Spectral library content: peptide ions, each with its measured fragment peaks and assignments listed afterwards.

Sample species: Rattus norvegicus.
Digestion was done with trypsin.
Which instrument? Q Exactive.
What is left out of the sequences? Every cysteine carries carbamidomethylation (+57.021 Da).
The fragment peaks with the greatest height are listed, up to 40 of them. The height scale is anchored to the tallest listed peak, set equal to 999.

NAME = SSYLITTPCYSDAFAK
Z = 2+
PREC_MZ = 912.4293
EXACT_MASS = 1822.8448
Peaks
	136.076 <748> <immonium Y>
	147.112 <77> <y1>
	175.119 <98>
	187.143 <72> <internal IT-CO>
	199.180 <63> <internal LI-CO>
	215.139 <65> <internal IT>
	218.150 <61> <y2>
	227.176 <52> <internal LI>
	236.895 <121>
	249.159 <93> <internal YL-CO>
	258.089 <128> <internal PC>
	277.153 <75> <internal YL>
	320.124 <773> <b3-H2O>
	338.135 <801> <b3>
	397.186 <68>
	421.162 <77>
	423.223 <169> <a4>
	433.208 <92> <b4-H2O>
	436.251 <71> <y4>
	451.221 <406> <b4>
	496.214 <54>
	551.284 <69> <y5>
	564.303 <100> <b5>
	623.215 <111> <internal PCYSD>
	635.310 <105>
	638.314 <93> <y6>
	748.378 <49> <b7-H2O>
	801.372 <80> <y7>
	841.316 <132>
	1040.417 <62>
	1046.538 <115>
	1058.461 <999> <y9>
	1159.504 <278> <y10>
	1218.651 <179>
	1260.552 <683> <y11>
	1327.643 <56>
	1373.642 <200> <y12>
	1375.664 <58>
	1777.512 <53>
	1822.915 <749>
END
Confidence: 99%

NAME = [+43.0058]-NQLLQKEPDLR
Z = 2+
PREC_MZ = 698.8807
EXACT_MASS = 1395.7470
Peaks
	101.071 <102> <immonium Q>
	110.072 <77>
	120.081 <117>
	129.102 <116>
	130.086 <54>
	136.076 <48>
	147.113 <61>
	158.056 <75> <b1>
	175.119 <171> <y1>
	226.082 <73>
	240.133 <46>
	242.149 <101> <internal QL>
	243.109 <173>
	258.119 <45> <a2>
	269.088 <91> <b2-NH3>
	286.114 <624> <b2>
	288.203 <999> <y2>
	354.176 <101>
	356.194 <104>
	382.172 <76> <b3-NH3>
	399.199 <362> <b3>
	500.283 <330> <y4>
	512.284 <73> <b4>
	629.326 <196> <y5>
	708.793 <56>
	757.420 <300> <y6>
	854.470 <42>
	868.462 <102>
	885.478 <398> <y7>
	897.482 <66> <b7>
	998.561 <475> <y8>
	1066.544 <44>
	1092.521 <43>
	1109.562 <67> <b9>
	1111.648 <239> <y9>
	1221.649 <78>
	1246.479 <126>
	1353.749 <239>
	1379.735 <124>
	1396.765 <407>
END
Confidence: 85%

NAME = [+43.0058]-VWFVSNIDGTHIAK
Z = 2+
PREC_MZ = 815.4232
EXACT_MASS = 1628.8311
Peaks
	115.087 <80> <a1>
	120.081 <176> <immonium F>
	129.103 <49> <y1-H2O>
	130.065 <67>
	143.081 <75> <b1>
	147.113 <59> <y1>
	159.092 <999> <immonium W>
	187.087 <77>
	218.150 <78> <y2>
	219.149 <62>
	259.092 <60>
	286.155 <163>
	306.160 <190> <internal WF-CO>
	329.160 <834> <b2>
	334.153 <174> <internal WF>
	433.223 <89> <internal WFV>
	448.234 <48> <a3>
	468.293 <103> <y4>
	476.229 <375> <b3>
	524.246 <47>
	575.299 <66> <b4>
	626.361 <212> <y6>
	725.318 <100>
	741.387 <239> <y7>
	824.386 <60>
	838.404 <118>
	854.477 <102> <y8>
	909.442 <63>
	937.472 <65>
	968.515 <164> <y9>
	1036.527 <53>
	1038.526 <94> <y10-NH3>
	1055.547 <748> <y10>
	1137.595 <55> <y11-NH3>
	1147.646 <47>
	1154.612 <473> <y11>
	1260.733 <62>
	1301.679 <284> <y12>
	1470.733 <50> <y13-NH3>
	1487.768 <80> <y13>
END
Confidence: 90%